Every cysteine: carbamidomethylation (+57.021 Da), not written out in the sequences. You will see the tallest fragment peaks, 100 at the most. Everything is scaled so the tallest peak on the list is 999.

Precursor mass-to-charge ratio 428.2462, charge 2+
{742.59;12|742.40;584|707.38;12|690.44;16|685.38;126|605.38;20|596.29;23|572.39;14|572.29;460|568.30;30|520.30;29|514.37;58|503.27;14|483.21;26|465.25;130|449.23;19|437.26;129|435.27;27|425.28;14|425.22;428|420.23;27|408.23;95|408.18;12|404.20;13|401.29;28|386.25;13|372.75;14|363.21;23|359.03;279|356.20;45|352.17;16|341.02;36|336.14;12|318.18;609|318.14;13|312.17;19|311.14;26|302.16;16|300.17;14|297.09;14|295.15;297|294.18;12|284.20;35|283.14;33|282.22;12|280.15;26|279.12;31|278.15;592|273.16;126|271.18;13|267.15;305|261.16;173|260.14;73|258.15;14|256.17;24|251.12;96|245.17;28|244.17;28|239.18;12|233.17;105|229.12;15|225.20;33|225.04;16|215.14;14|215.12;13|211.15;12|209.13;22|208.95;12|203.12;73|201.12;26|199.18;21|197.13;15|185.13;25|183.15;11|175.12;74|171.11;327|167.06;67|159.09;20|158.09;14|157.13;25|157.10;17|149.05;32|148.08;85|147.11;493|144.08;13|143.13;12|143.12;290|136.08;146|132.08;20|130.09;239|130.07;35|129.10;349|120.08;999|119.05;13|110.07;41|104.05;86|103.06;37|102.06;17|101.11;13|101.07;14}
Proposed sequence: LGIFFMK
Estimated probability: 99%
Elemental formula: C43H66N8O8S | Calculated monoisotopic mass: 854.4724 Da | Matched intensity: 74% | Bonds covered: 6 of 6 | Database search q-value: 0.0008 | Source protein: Dihydroorotate dehydrogenase (quinone), mitochondrial (URA9, Q874I4) | Residues: 82-88 | Protein's organism: Candida albicans | Order taken from the database: none
Peak identities: imm F (120.08) | int GIF (318.18) | y2 (278.15) | y6 (742.40) | y1 (147.11) | y4 (572.29) | y3 (425.22) | y1-H2O (129.10) | b2 (171.11) | int FF-CO (267.15) | int FF (295.15) | a2 (143.12) | y1-NH3 (130.09) | int IF (261.16) | int GIFF (465.25) | y5 (685.38) | int IF-CO (233.17) | int FM-CO (251.12) | int IFF (408.23) | imm M (104.05) | y2-H2O (260.14) | b3 (284.20) | int FM (279.12) | imm K (101.11)

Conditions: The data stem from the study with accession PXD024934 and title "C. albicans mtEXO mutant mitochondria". The sample was obtained from Candida albicans. Conditions of this sample: material: isolated mitochondria; extract: FASP trypsin digest. Proteolysis was carried out with trypsin. Spectra from LTQ Orbitrap Elite, fragmentation method HCD.